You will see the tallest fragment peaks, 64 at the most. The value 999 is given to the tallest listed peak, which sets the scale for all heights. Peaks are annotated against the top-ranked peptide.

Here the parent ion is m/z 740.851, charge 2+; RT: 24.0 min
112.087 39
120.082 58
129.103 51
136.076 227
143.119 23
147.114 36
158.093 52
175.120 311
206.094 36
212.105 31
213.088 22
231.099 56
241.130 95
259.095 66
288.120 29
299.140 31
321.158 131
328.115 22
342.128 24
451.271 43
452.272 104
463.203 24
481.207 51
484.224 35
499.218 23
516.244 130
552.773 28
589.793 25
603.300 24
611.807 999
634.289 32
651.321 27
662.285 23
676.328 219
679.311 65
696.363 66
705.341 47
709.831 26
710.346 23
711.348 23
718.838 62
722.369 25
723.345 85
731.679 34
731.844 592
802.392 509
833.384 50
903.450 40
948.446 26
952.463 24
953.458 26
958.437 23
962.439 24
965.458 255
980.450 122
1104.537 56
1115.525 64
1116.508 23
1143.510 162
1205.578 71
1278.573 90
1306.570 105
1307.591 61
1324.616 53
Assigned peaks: y1 +R at 175.120, y5 at 705.341, y6 +P at 802.392, y7 +Y at 965.458, y9++ +TR at 611.807, y10++ +E at 676.328, b2 +EE at 259.095, b4 +TR at 516.244, b5 +Y at 679.311, b7 +PG at 833.384, b8 +F at 980.450, b9 +Y at 1143.510, b10 +Y at 1306.570, y1-NH3 at 158.093, y2-NH3 at 321.158, y3-NH3 at 484.224, y8-NH3 at 1104.537, y8-NH3++ at 552.773, y9-NH3 at 1205.578, y9-NH3++ at 603.300, b3-H2O at 342.128, b4-NH3 at 499.218, b5-NH3 at 662.285, b8-H2O at 962.439, a2 at 231.099, a8 at 952.463, a9 at 1115.525, prec-H2O++ at 731.844, imm(R-NH3) at 112.087, imm(F) at 120.082, imm(Y) at 136.076, a8 isotope at 953.458
First choice: EETRYPGFYYR
How sure: 99%
Next best: -
Modified residues: none
Molecular formula: C69H93N17O20
Matched intensity: 77%
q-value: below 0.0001
From protein: Adenylyl-sulfate reductase subunit alpha (aprA, A0A4P6HRV0)
Residues: 615-625
Measured neutral mass: 1479.687 Da

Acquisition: Sample conditions: material: cells; genotype: wild type; treatment: electron donor: methanol; dose: 20 mM; medium: sulfate basal medium with cobalt and vitamin B12; time: mid-exponential phase. The proteins were cleaved with trypsin. The spectra come from Orbitrap Exploris 480, and fragmentation was by HCD.